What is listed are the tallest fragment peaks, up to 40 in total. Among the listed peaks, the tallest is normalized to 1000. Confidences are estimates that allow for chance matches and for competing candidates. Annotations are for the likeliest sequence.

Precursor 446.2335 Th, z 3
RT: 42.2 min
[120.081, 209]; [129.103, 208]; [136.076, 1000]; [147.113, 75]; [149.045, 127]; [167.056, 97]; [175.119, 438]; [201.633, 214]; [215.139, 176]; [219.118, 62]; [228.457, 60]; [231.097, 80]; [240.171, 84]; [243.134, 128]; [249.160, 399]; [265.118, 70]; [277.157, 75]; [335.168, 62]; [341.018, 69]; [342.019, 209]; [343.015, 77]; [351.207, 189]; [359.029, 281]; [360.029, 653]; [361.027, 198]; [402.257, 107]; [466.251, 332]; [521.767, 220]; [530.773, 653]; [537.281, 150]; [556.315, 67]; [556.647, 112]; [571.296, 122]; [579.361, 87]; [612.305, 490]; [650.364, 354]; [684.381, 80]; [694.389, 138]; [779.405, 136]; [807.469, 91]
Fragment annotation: 136.08 Imm-Y, 530.77 y9^2, 612.31 y10^2, 175.12 y1, 249.16 a2, 466.25 y8^2, 521.77 y9-H2O^2, 201.63 y3^2, 351.21 y6^2, 215.14 internal-EL-CO, 243.13 internal-EL, 571.30 y5-NH3, 402.26 y3, 231.10 internal-ET, 684.38 y6-NH3, 277.16 b2
Potential peptides:
* LYETELADARR	0.99
Modified residues: none; Theoretical neutral mass: 1335.6783 Da; Mass error: +0.3 ppm; Backbone bonds with an ion: 6 of 10; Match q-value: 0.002; From protein: Lamin-B1 (LMNB1, P20700); Position in protein: 81-91; Taxon: Homo sapiens; Precursor neutral mass: 1335.679 Da; Termini: one end was not made by the enzyme; Order taken from the database: T4-E5, L6-D8, A9-R10

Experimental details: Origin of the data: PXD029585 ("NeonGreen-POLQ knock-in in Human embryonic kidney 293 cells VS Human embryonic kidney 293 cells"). Taxon: Homo sapiens. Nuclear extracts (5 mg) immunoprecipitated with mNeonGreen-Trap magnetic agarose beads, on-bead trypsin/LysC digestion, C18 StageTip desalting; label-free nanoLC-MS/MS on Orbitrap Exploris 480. Experimental condition: strain: HEK-293T; material: nuclear extract; extract: mNeonGreen-Trap immunoprecipitation. The peptides result from digestion with trypsin. Instrument = Orbitrap Exploris 480; fragmentation = HCD.